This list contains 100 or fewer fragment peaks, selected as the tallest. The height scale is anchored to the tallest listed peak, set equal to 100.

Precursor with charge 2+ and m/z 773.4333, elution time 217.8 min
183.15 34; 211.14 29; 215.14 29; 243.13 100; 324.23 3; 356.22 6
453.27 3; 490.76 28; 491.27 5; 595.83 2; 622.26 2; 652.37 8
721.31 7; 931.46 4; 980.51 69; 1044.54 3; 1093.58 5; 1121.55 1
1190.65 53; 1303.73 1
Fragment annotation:
980.51,y8
490.76,y8++
1190.65,y10 +PL
595.83,y10++
1303.73,y11 +L
652.37,y11++
243.13,b2 +LE
356.22,b3 +L
453.27,b4 +P
215.14,a2
183.15,LP-CO internal
211.14,LP internal
324.23,LPL internal
622.26,PTYEM internal
Proposed sequence: LELPLPTYEMVLK
Match confidence: 90%
Modifications: none; Molecular formula: C73H120N14O20S; Matched intensity: 94%; Bonds covered: 4 of 12; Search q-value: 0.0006; Protein's organism: Pseudomonas putida

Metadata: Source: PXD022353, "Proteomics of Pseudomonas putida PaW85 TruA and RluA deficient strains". organism=Pseudomonas putida KT2440. Experimental condition: strain: PaW85 (KT2440 isogenic); material: whole cells; genotype: rluA deletion; medium: M9 glucose + casamino acids; time: mid-log phase. Protease used: trypsin. Run on LTQ Orbitrap XL.